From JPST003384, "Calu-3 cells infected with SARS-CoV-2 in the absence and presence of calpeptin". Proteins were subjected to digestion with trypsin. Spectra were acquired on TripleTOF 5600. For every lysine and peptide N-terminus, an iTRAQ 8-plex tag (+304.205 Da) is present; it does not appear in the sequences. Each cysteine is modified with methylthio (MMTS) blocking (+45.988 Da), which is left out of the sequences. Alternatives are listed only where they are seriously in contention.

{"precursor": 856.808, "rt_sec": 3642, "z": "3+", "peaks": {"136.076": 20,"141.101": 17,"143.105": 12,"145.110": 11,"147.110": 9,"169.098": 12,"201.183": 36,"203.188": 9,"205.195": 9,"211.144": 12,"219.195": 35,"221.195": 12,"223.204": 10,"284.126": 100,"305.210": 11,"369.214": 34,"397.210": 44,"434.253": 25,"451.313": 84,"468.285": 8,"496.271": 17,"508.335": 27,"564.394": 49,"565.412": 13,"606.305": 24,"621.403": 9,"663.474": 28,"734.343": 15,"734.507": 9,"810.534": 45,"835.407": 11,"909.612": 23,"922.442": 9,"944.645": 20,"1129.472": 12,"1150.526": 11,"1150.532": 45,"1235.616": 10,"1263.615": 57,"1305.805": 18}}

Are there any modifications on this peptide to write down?
No, none.

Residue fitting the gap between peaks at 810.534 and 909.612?
The step is 99.078; valine (V) has residue mass 99.068 and matches it.

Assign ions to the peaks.
451.313: y1 +K, 564.394: y2 +L, 663.474: y3 +V, 810.534: y4 +F, 909.612: y5 +V, 1305.805: y9, 434.253: b1 +E, 606.305: b3 +GD, 835.407: b5 +QT, 922.442: b6 +S, 1150.526: b8 +NN, 1263.615: b9 +I, 1235.616: a9, 141.101: internal PA-CO, 169.098: internal PA, 211.144: internal IP, 284.126: internal PAD, 397.210: internal IPAD, 305.210: cleaved tag

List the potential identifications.
EGDQTSNNIPADIVFVLK
Estimated probability: 99%

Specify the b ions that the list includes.
b1, b3, b5, b6, b8 and b9.

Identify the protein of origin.
DnaJ homolog subfamily B member 1 (DNAJB1, P25685), residues 223 to 240.

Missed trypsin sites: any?
No site was missed.

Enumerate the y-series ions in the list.
y1, y2, y3, y4, y5 and y9.